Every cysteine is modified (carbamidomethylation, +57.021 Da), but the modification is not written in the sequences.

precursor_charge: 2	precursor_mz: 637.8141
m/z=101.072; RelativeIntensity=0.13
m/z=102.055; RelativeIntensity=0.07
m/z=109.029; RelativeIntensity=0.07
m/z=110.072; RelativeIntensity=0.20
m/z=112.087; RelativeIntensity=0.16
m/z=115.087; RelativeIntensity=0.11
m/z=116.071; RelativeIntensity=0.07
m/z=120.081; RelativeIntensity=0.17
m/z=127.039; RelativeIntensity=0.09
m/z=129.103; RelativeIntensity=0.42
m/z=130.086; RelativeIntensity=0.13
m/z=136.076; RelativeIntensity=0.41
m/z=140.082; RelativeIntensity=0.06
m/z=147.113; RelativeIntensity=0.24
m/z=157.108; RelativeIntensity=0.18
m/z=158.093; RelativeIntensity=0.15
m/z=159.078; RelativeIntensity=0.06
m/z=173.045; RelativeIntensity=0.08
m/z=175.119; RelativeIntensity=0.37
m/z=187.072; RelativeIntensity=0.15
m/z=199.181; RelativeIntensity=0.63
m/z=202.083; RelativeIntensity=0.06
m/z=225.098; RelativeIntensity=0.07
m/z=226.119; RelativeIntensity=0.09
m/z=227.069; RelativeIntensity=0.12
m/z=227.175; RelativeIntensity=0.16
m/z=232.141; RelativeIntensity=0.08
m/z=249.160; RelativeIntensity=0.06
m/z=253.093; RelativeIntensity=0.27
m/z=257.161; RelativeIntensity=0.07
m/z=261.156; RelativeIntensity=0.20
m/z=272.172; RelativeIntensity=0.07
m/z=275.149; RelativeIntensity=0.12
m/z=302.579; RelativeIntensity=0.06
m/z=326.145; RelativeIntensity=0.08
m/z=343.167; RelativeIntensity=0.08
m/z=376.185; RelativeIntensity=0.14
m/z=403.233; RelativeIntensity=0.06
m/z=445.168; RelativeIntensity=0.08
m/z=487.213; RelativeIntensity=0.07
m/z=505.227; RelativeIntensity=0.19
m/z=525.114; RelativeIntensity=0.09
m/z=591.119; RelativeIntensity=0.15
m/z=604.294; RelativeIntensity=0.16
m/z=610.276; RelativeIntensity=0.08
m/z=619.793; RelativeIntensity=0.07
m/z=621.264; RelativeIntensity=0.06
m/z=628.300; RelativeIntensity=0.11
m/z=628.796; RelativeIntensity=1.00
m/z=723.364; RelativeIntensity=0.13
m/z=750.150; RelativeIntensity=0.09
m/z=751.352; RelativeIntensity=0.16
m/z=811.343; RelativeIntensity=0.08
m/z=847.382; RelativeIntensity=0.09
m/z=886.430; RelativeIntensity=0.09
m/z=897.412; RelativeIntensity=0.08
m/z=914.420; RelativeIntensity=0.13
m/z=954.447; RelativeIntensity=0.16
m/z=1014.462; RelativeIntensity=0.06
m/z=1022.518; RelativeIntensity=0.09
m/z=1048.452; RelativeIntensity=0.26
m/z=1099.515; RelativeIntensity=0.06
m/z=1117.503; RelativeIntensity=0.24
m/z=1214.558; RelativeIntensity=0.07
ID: LLSNNEVEDNK
Confidence: 0.99
Explained intensity: 30%
Bond coverage: 7 of 10
Protein: Proline--tRNA ligase (proRS, Q8I5R7)
Residues: 235-245
Residues whose order the peaks leave open: S3-N4, N5-E6
Matched peaks:
102.055 → imm(E)
129.103 → y1-H2O
130.086 → y1-NH3
147.113 → y1
199.181 → a2
227.175 → b2
261.156 → y2
376.185 → y3
445.168 → internal-SNNE
487.213 → y4-H2O
505.227 → y4
604.294 → y5
847.382 → y7
1014.462 → b9
1048.452 → y9

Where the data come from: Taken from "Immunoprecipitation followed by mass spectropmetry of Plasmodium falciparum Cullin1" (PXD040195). The sample material stems from Plasmodium falciparum 3D7. Conditions of this sample: material: parasite lysate (asexual erythrocytic stages); genotype: GFP-expressing control; treatment: GFP-Trap immunoprecipitation; time: asynchronous culture; medium: RPMI 1640-albumax with human erythrocytes; extract: GFP-Trap eluate, in-gel tryptic digest. The proteins underwent trypsin digestion. Which instrument and fragmentation? Q Exactive HF and HCD.